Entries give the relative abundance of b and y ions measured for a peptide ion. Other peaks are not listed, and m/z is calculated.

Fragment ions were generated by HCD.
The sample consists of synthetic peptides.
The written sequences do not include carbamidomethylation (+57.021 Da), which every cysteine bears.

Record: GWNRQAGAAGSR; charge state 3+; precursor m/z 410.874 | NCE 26
    m/z:175.119 relInt:3 assignment:y1
    m/z:195.608 relInt:2 assignment:y4++
    m/z:231.127 relInt:2 assignment:y5++
    m/z:244.108 relInt:15 assignment:b2
    m/z:257.630 relInt:1 assignment:b4++
    m/z:259.638 relInt:1 assignment:y6++
    m/z:262.151 relInt:2 assignment:y2
    m/z:319.172 relInt:22 assignment:y3
    m/z:321.659 relInt:2 assignment:b5++
    m/z:357.178 relInt:1 assignment:b6++
    m/z:385.688 relInt:2 assignment:b7++
    m/z:390.210 relInt:35 assignment:y4
    m/z:421.207 relInt:1 assignment:b8++
    m/z:437.236 relInt:9 assignment:y9++
    m/z:461.247 relInt:15 assignment:y5
    m/z:494.258 relInt:100 assignment:y10++
    m/z:514.252 relInt:4 assignment:b4
    m/z:518.268 relInt:34 assignment:y6
    m/z:587.297 relInt:1 assignment:y11++
    m/z:589.305 relInt:8 assignment:y7
    m/z:642.311 relInt:5 assignment:b5
    m/z:713.348 relInt:4 assignment:b6
    m/z:717.364 relInt:2 assignment:y8
    m/z:770.369 relInt:6 assignment:b7
    m/z:841.406 relInt:5 assignment:b8

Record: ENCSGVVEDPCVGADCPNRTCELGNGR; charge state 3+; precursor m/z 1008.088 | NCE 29
    m/z:175.119 relInt:1 assignment:y1
    m/z:232.140 relInt:1 assignment:y2
    m/z:244.093 relInt:3 assignment:b2
    m/z:403.205 relInt:1 assignment:y4
    m/z:404.123 relInt:4 assignment:b3
    m/z:491.155 relInt:1 assignment:b4
    m/z:516.289 relInt:2 assignment:y5
    m/z:548.177 relInt:2 assignment:b5
    m/z:637.307 relInt:2 assignment:y11++
    m/z:645.331 relInt:1 assignment:y6
    m/z:647.245 relInt:5 assignment:b6
    m/z:717.322 relInt:19 assignment:y12++
    m/z:746.314 relInt:2 assignment:b7
    m/z:774.836 relInt:2 assignment:y13++
    m/z:805.362 relInt:1 assignment:y7
    m/z:810.354 relInt:2 assignment:y14++
    m/z:838.865 relInt:13 assignment:y15++
    m/z:875.356 relInt:1 assignment:b8
    m/z:888.399 relInt:3 assignment:y16++
    m/z:906.410 relInt:1 assignment:y8
    m/z:968.415 relInt:2 assignment:y17++
    m/z:990.383 relInt:1 assignment:b9
    m/z:1016.941 relInt:100 assignment:y18++
    m/z:1074.454 relInt:16 assignment:y19++
    m/z:1138.976 relInt:29 assignment:y20++
    m/z:1188.510 relInt:41 assignment:y21++
    m/z:1238.044 relInt:7 assignment:y22++
    m/z:1266.555 relInt:13 assignment:y23++
    m/z:1310.071 relInt:9 assignment:y24++
    m/z:1433.637 relInt:2 assignment:y12

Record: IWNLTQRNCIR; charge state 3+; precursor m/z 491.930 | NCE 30
    m/z:175.119 relInt:6 assignment:y1
    m/z:288.203 relInt:1 assignment:y2
    m/z:300.171 relInt:5 assignment:b2
    m/z:414.214 relInt:1 assignment:b3
    m/z:423.722 relInt:2 assignment:y6++
    m/z:474.246 relInt:8 assignment:y7++
    m/z:530.788 relInt:11 assignment:y8++
    m/z:562.277 relInt:2 assignment:y4
    m/z:587.809 relInt:100 assignment:y9++
    m/z:680.849 relInt:88 assignment:y10++

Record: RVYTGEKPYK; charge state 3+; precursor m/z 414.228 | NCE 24
    m/z:147.113 relInt:47 assignment:y1
    m/z:204.118 relInt:8 assignment:y3++
    m/z:256.177 relInt:34 assignment:b2
    m/z:268.166 relInt:20 assignment:y4++
    m/z:310.176 relInt:15 assignment:y2
    m/z:332.687 relInt:7 assignment:y5++
    m/z:361.198 relInt:15 assignment:y6++
    m/z:407.229 relInt:91 assignment:y3
    m/z:411.721 relInt:13 assignment:y7++
    m/z:419.240 relInt:76 assignment:b3
    m/z:466.253 relInt:23 assignment:b8++
    m/z:520.288 relInt:25 assignment:b4
    m/z:535.324 relInt:21 assignment:y4
    m/z:547.785 relInt:100 assignment:b9++
    m/z:577.309 relInt:39 assignment:b5
    m/z:664.366 relInt:22 assignment:y5
    m/z:706.352 relInt:77 assignment:b6
    m/z:721.388 relInt:51 assignment:y6
    m/z:822.436 relInt:13 assignment:y7
    m/z:834.447 relInt:25 assignment:b7

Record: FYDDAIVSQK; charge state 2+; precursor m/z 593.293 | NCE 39
    m/z:147.113 relInt:25 assignment:y1
    m/z:275.171 relInt:17 assignment:y2
    m/z:311.139 relInt:9 assignment:b2
    m/z:362.203 relInt:100 assignment:y3
    m/z:426.166 relInt:5 assignment:b3
    m/z:461.272 relInt:49 assignment:y4
    m/z:541.193 relInt:2 assignment:b4
    m/z:574.356 relInt:12 assignment:y5
    m/z:612.230 relInt:2 assignment:b5
    m/z:645.393 relInt:11 assignment:y6
    m/z:760.420 relInt:10 assignment:y7
    m/z:875.447 relInt:20 assignment:y8
    m/z:1038.510 relInt:5 assignment:y9